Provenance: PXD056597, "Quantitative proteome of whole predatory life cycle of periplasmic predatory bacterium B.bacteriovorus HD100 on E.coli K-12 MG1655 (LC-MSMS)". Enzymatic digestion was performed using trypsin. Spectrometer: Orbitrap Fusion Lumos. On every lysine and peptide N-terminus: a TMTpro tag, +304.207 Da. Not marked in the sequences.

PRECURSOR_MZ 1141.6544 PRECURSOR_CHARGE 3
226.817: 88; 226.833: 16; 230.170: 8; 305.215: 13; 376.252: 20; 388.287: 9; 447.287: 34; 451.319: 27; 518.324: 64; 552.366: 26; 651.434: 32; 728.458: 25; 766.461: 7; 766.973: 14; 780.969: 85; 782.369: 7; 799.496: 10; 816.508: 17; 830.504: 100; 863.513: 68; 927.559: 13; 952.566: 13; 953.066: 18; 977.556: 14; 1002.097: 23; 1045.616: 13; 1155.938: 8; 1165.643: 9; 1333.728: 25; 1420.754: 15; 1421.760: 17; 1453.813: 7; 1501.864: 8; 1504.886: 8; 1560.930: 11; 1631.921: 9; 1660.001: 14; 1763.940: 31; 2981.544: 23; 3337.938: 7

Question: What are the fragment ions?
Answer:
- y1 +K, 451.319
- y2 +T, 552.366
- y3 +V, 651.434
- y4 +D, 766.461
- y5 +P, 863.513
- y6 +N, 977.556
- y8 +ST, 1165.643
- y10 +PA, 1333.728
- y11 +S, 1420.754
- y14 +PFV, 1763.940
- b1 +A, 376.252
- b2 +A, 447.287
- b3 +A, 518.324
- b5 +PI, 728.458
- b6 +A, 799.496
- b7 +Q, 927.559
- b10 +SNK, 1560.930
- b10^2, 780.969
- b11 +V, 1660.001
- b11^2, 830.504
- b13^2 +PF, 952.566
- b14^2 +V, 1002.097
- b15^2 +S, 1045.616
- cleaved tag, 305.215
- b13^2 iso1, 953.066
- y11 iso1, 1421.760

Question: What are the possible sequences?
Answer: AAAPIAQSNKVPFVSPASTNPDVTK
Reliability: 99%